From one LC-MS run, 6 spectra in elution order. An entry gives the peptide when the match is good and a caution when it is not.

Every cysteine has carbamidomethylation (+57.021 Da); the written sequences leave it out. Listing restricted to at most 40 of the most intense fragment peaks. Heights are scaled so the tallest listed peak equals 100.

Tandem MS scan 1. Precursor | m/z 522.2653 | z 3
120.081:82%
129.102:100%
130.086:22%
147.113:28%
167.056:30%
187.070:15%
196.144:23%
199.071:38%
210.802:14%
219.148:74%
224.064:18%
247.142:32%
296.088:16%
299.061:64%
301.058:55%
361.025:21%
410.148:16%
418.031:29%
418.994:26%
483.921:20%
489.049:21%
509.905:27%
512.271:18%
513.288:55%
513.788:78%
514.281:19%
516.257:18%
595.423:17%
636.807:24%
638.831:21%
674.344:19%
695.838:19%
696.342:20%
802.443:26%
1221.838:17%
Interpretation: unassigned

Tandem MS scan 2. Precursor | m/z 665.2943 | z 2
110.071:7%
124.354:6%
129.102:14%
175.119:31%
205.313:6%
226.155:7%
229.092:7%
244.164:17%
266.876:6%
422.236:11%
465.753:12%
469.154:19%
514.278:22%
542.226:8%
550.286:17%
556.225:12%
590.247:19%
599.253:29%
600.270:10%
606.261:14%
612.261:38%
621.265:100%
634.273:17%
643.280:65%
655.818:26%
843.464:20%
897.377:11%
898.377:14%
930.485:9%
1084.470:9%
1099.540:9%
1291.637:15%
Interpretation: no reliable match

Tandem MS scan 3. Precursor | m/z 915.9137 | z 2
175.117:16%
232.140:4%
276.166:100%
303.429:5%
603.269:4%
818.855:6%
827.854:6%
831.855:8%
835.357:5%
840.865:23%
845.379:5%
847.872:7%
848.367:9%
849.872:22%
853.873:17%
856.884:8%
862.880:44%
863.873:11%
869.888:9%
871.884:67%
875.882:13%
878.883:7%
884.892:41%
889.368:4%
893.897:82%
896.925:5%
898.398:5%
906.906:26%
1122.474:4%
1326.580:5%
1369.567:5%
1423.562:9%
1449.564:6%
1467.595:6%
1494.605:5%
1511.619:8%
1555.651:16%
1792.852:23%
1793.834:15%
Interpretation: no confident match

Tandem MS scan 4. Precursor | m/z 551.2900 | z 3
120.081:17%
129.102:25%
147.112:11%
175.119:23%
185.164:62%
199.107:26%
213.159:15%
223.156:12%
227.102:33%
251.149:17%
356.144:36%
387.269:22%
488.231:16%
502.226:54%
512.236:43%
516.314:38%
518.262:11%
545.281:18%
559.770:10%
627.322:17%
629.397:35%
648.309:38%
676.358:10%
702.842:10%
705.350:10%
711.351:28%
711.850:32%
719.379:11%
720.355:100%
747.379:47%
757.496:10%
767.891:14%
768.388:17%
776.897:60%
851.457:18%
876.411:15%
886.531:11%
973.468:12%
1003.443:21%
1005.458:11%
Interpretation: no peptide assigned

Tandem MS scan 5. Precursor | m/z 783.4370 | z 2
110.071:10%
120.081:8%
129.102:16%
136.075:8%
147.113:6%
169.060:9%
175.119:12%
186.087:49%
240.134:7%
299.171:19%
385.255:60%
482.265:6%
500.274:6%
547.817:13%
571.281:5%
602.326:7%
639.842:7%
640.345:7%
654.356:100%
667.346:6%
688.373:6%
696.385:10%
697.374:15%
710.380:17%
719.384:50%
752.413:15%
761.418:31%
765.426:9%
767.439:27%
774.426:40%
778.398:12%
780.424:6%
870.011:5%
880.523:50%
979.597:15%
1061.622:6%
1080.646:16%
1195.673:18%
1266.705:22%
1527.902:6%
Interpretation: none found

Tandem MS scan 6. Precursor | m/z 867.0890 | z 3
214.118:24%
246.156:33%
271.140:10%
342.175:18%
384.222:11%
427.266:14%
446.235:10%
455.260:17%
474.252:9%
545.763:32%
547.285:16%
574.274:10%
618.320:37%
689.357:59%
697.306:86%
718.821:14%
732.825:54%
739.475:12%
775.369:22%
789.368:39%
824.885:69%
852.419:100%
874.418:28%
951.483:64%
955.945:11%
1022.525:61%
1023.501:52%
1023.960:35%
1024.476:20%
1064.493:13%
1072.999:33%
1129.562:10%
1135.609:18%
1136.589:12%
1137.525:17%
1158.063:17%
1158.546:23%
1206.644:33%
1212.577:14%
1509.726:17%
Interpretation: no peptide assigned

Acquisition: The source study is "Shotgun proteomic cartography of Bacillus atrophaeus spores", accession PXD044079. The sample is from Bacillus atrophaeus ATCC 9372. Shotgun proteomics was used to catalogue the proteome of Bacillus atrophaeus spores, a biological indicator used to test decontamination procedures. Four spore protein samples were analysed. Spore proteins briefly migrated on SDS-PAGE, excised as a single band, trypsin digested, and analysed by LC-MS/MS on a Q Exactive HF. Protease: trypsin. Run on Q Exactive HF.